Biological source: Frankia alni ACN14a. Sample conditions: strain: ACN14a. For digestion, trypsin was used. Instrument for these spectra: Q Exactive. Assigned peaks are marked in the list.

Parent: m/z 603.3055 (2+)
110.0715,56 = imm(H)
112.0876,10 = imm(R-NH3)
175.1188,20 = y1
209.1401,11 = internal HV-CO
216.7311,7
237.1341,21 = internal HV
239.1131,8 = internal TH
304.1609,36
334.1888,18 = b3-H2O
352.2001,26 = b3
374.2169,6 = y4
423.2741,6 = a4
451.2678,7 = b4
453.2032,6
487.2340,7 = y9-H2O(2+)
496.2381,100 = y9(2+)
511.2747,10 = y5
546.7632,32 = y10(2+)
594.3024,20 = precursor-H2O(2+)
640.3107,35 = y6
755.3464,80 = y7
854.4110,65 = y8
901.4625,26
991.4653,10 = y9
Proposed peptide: LTHVDEHGAAR (prob. 99%)
PTMs: none; Molecular formula: C50H80N18O17; Theoretical neutral mass: 1204.5949 Da; Mass error: +1.3 ppm; Matched intensity: 88%; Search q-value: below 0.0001; Measured neutral mass: 1204.596 Da